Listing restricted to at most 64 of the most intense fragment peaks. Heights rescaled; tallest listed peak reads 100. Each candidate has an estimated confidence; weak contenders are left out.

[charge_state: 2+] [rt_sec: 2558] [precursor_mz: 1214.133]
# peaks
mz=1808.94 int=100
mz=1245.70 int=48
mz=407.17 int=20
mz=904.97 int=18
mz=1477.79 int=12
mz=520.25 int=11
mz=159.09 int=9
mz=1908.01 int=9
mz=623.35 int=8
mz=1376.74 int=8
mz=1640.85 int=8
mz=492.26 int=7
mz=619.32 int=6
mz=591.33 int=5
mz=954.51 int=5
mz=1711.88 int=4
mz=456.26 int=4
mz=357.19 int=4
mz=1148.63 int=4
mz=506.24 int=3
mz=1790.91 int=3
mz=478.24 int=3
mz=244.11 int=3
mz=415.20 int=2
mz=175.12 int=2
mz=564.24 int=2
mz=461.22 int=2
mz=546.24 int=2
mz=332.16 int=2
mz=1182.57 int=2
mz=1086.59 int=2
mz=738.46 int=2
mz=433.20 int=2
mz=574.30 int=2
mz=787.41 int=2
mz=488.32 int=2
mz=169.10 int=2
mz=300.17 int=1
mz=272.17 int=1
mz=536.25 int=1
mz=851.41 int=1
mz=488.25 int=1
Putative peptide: YGWIVPAYTMPPNAQHITVLR
Chance of being right: 99%
Mods: none
Formula: C114H171N29O28S
Calculated monoisotopic mass: 2426.2569 Da
Intensity explained: 92%
Cleavages seen: 11 of 20
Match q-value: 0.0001
Observed mass: 2426.251 Da
Assignments: imm(W) 159.09, int(PA) 169.10, y(1) 175.12, int(GW) 244.11, int(WI-CO) 272.17, int(WI) 300.17, int(PAY) 332.16, int(GWI) 357.19, b(3) 407.17, int(PAYT) 433.20, int(GWIV) 456.26, y(4) 488.32, a(4) 492.26, b(4) 520.25, a(5) 591.33, b(5) 619.32, y(11) 2+ 623.35, y(6) 738.46, b(7) 787.41, y(16) 2+ 904.97, y(17) 2+ 954.51, b(10) 1182.57, y(11) 1245.70, y(12) 1376.74, y(13) 1477.79, y(14) 1640.85, y(15) 1711.88, y(16)-H2O 1790.91, y(16) 1808.94, y(17) 1908.01

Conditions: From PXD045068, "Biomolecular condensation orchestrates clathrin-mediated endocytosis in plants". Species sampled: Arabidopsis thaliana. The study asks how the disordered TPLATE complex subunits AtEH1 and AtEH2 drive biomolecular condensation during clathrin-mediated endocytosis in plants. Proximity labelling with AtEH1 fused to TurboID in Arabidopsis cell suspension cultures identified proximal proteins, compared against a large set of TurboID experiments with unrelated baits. The sample: strain: PSB-D; material: cell suspension culture. The sample was digested using trypsin. MS/MS acquired on Q Exactive.